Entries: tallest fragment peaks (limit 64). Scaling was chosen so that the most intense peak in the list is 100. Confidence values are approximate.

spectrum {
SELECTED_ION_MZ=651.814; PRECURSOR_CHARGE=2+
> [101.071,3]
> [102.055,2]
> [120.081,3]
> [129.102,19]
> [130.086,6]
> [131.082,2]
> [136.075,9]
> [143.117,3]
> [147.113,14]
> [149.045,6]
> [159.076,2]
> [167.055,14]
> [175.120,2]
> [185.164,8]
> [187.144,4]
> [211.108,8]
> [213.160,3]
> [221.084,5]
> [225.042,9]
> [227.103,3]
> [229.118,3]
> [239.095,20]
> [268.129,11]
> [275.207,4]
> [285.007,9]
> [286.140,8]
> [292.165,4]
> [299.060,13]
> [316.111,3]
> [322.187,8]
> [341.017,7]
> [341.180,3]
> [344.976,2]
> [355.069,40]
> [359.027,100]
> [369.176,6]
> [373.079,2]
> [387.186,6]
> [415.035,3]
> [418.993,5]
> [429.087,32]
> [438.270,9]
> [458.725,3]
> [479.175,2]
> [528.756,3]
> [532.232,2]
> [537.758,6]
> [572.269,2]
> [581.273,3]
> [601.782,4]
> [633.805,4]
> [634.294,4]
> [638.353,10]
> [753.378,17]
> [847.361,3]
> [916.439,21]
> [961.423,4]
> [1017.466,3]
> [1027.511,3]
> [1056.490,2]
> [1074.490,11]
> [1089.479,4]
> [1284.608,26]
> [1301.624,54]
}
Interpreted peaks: 916.439 = y7; 129.102 = y1-H2O; 753.378 = y6; 147.113 = y1; 268.129 = b3-H2O; 638.353 = y5; 136.075 = imm. Y; 438.270 = y3; 211.108 = b2-H2O; 286.140 = b3; 130.086 = y1-NH3; 537.758 = y9 2+; 369.176 = b4-H2O; 387.186 = b4; 275.207 = y2; 229.118 = b2; 316.111 = DAE internal; 581.273 = y10 2+; 528.756 = y9-H2O 2+; 458.725 = y7 2+; 532.232 = b5-H2O; 102.055 = imm. E; 572.269 = y10-H2O 2+; 1056.490 = y9-H2O; 479.175 = YDAE internal
Candidate peptides: {"[Formyl]-LSGTYDAEYKK": "85%"}
PTMs: formylation on the N-terminus | Matched intensity: 29% | Backbone bonds with an ion: 9 of 10 | Stretches of unproven order: A7-E8

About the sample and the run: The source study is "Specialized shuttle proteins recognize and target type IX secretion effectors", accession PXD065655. The sample material stems from Flavobacterium johnsoniae. Conditions of this sample: strain: CJ1827 (streptomycin-resistant derivative of ATCC 17061); material: cell lysate; medium: Casitone Yeast Extract (CYE); extract: anti-GFP co-immunoprecipitation after DSSO cross-linking. Proteins were subjected to digestion with trypsin. MS/MS acquired on Q Exactive Plus. These are deconvoluted peaks, so an ion of higher charge, the precursor included, can appear at its 1+ m/z.